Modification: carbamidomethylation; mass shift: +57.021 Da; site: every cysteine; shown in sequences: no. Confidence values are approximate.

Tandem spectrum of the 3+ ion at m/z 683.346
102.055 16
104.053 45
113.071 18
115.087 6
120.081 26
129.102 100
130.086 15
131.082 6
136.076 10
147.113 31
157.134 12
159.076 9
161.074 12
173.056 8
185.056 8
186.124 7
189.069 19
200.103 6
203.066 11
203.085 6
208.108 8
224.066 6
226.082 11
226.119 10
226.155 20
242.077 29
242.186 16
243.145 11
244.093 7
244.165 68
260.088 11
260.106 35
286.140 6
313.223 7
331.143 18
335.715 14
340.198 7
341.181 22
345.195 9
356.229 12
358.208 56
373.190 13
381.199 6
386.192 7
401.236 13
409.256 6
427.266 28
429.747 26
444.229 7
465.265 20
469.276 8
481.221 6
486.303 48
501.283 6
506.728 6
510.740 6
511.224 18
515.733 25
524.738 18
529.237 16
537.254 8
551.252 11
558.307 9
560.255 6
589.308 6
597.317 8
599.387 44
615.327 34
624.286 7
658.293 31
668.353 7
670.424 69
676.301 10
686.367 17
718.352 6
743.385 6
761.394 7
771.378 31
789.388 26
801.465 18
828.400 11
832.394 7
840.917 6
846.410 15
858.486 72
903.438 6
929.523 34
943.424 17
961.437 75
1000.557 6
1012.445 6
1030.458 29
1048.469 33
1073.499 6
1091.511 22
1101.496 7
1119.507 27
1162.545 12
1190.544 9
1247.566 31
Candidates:
1. ENERFLGDSAAGMAIKNPK (secure)
Elemental formula: C87H142N26O29S
Bond coverage: 16 of 18
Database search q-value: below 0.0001
Precursor neutral mass: 2047.016 Da
Order not fixed by the main ion series: E1-N2, E3-R4
Annotated peaks:
y1-H2O 129.10
b8 961.44
y8 858.49
y6 670.42
y2 244.17
y3 358.21
y4 486.30
imm(M) 104.05
y5 599.39
int(AGM) 260.11
y9 929.52
b9 1048.47
b12 1247.57
y1 147.11
b5-H2O 658.29
b6-H2O 771.38
b9-H2O 1030.46
int(GDS-H2O) 242.08
int(AIKN) 427.27
b10 1119.51
imm(F) 120.08
b6 789.39
y8^2 429.75
b9-H2O^2 515.73
a10 1091.51
y3-NH3 341.18
y9^2 465.27
y2-H2O 226.16
int(GM) 189.07
int(AAGM) 331.14
b4-H2O 511.22
b9^2 524.74
y7 801.47
b8-H2O 943.42
b4 529.24
a1 102.06
int(IK) 242.19
b7 846.41
y1-NH3 130.09
y6^2 335.72
y7^2 401.24
int(GMAI) 373.19
a11 1162.55
int(GM-CO) 161.07
int(IKN) 356.23
b7-H2O 828.40
int(GDS) 260.09
b10-H2O^2 551.25
b2-H2O 226.08
int(KN) 243.15
int(DS) 203.07
b5 676.30
int(SA) 159.08
b11 1190.54
int(GD) 173.06
int(DS-H2O) 185.06
y4-NH3 469.28
b10-H2O 1101.50
a6 761.39
b2 244.09
b6-H2O^2 386.19
b12^2 624.29
y3-H2O 340.20
int(AIK) 313.22
b8^2 481.22
int(SA-CO) 131.08
b10^2 560.26
int(AAG) 200.10
y10 1000.56
int(MA) 203.09
int(LGD) 286.14

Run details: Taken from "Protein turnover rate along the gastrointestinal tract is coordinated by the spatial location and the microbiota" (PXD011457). Material from Mus musculus was analysed. Sample conditions: fraction: SAX fraction pH 11. The digestion used trypsin. Fragmentation | HCD.